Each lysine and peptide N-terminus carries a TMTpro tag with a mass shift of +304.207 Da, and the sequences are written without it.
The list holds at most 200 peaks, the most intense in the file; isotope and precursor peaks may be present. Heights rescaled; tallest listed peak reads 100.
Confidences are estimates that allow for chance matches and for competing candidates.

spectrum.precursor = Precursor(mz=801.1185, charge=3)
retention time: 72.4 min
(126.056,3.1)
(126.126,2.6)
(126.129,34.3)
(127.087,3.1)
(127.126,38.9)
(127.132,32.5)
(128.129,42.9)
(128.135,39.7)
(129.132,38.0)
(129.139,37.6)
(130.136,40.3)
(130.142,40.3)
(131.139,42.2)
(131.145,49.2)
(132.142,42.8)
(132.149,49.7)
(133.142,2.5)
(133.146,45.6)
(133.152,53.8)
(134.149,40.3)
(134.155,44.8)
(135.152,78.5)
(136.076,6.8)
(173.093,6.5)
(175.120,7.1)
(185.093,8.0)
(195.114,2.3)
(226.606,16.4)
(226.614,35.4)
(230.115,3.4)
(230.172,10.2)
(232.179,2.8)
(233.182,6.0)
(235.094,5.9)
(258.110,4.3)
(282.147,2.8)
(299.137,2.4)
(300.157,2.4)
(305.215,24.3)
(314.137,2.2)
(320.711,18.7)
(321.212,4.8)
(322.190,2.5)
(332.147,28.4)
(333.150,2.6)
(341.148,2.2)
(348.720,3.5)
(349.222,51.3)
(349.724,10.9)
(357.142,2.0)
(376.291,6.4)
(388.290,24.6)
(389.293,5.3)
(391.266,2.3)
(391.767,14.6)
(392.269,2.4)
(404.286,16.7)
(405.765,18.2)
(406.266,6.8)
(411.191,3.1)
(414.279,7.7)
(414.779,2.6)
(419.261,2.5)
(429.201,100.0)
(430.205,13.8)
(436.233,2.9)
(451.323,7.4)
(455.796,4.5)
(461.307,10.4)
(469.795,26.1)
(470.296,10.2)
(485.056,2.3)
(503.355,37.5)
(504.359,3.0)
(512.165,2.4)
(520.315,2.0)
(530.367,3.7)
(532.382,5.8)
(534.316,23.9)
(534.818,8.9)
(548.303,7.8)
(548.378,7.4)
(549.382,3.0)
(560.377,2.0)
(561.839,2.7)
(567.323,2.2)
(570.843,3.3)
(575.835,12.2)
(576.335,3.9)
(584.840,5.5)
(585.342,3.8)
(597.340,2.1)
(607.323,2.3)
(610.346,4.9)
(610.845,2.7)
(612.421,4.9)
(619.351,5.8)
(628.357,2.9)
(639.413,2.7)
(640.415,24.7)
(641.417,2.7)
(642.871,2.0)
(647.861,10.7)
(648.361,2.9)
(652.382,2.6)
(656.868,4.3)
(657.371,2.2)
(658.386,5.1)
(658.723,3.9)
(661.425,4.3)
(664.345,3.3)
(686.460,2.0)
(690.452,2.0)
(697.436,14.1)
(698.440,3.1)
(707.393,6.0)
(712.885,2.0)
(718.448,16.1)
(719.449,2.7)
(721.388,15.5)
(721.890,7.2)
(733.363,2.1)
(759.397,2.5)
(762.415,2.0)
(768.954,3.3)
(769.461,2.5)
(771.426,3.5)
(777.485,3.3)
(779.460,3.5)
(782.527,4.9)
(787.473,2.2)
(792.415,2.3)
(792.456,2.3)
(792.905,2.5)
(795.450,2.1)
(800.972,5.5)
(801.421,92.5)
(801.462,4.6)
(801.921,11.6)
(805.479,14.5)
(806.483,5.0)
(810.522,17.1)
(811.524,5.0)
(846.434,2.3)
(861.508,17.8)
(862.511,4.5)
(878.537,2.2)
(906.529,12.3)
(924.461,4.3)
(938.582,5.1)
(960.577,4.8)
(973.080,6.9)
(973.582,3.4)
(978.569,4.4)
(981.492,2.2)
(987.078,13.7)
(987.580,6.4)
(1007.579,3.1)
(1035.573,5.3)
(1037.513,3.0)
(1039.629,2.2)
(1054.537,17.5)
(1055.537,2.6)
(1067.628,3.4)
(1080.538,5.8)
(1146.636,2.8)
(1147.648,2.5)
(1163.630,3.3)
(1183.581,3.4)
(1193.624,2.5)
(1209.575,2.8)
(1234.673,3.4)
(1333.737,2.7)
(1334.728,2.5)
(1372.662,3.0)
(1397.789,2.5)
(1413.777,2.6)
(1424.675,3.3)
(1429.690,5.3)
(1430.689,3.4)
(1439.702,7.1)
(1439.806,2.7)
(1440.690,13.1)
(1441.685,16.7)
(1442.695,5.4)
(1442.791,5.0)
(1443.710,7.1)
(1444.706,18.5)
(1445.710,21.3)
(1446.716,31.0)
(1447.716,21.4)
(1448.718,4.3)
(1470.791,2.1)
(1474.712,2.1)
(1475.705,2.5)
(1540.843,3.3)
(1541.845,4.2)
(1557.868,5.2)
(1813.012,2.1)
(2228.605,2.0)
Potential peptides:
1) VVHGLQETSGEVKPPSE: firm
Molecular formula: C93[13C]14H175N23[15N]4O34; Monoisotopic mass: 2400.3146 Da; Precursor error: +7.9 ppm; Explained intensity: 68%; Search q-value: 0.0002; Taxon: Mus musculus; Measured neutral mass: 2400.334 Da
Annotation: 235.094 -> y2, 332.147 -> y3, 429.201 -> y4, 861.508 -> y5, 960.577 -> y6, 1146.636 -> y8, 404.286 -> b1, 503.355 -> b2, 640.415 -> b3, 320.711 -> b3²⁺, 697.436 -> b4, 349.222 -> b4²⁺, 810.522 -> b5, 405.765 -> b5²⁺, 938.582 -> b6, 469.795 -> b6²⁺, 1067.628 -> b7, 534.316 -> b7²⁺, 584.840 -> b8²⁺, 628.357 -> b9²⁺, 656.868 -> b10²⁺, 721.388 -> b11²⁺, 1540.843 -> b12, 987.078 -> b13²⁺, 314.137 -> y3-H2O, 411.191 -> y4-H2O, 575.835 -> b8-H2O²⁺, 619.351 -> b9-H2O²⁺, 647.861 -> b10-H2O²⁺, 762.415 -> b12-NH3²⁺, 978.569 -> b13-NH3²⁺, 376.291 -> a1, 612.421 -> a3, 782.527 -> a5, 1039.629 -> a7, 795.450 -> p-NH3³⁺, 185.093 -> internal-PS, 195.114 -> internal-PP, 230.115 -> internal-QE-CO, 258.110 -> internal-QE, 282.147 -> internal-PPS, 436.233 -> internal-HGLQ, 530.367 -> internal-KP, 532.382 -> internal-VK, 661.425 -> internal-EVK, 718.448 -> internal-GEVK, 305.215 -> intact tag, 126.126 -> tag reporter, 126.129 -> tag reporter, 127.126 -> tag reporter, 127.132 -> tag reporter, 128.129 -> tag reporter, 128.135 -> tag reporter, 129.132 -> tag reporter, 129.139 -> tag reporter, 130.136 -> tag reporter, 130.142 -> tag reporter, 131.139 -> tag reporter, 131.145 -> tag reporter, 132.142 -> tag reporter, 132.149 -> tag reporter, 133.142 -> tag reporter, 133.146 -> tag reporter, 133.152 -> tag reporter, 134.149 -> tag reporter, 134.155 -> tag reporter, 135.152 -> tag reporter, 321.212 -> b3²⁺ isotope, 333.150 -> y3 isotope, 349.724 -> b4²⁺ isotope, 406.266 -> b5²⁺ isotope, 430.205 -> y4 isotope, 470.296 -> b6²⁺ isotope, 504.359 -> b2 isotope, 534.818 -> b7²⁺ isotope, 576.335 -> b8-H2O²⁺ isotope, 585.342 -> b8²⁺ isotope, 641.417 -> b3 isotope, 648.361 -> b10-H2O²⁺ isotope, 657.371 -> b10²⁺ isotope, 698.440 -> b4 isotope, 719.449 -> internal-GEVK isotope, 721.890 -> b11²⁺ isotope, 811.524 -> b5 isotope, 862.511 -> y5 isotope, 987.580 -> b13²⁺ isotope, 1147.648 -> y8 isotope, 1541.845 -> b12 isotope
Probably mixed in: NEPNSYAISFR (2+), giving 175.120 -> y1, 322.190 -> y2, 548.303 -> b2, 759.397 -> b4, 846.434 -> b5, 1054.537 -> y9, 1080.538 -> b7, 1183.581 -> y10, 1193.624 -> b8

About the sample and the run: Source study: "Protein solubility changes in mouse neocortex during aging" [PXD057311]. The sample was obtained from Mus musculus. Experimental condition: run type: fraction series; material: neocortex; fraction: basic pH fraction 64. Protein digestion was performed with trypsin. Tandem mass spectra were obtained on Orbitrap Exploris 480 by means of HCD fragmentation.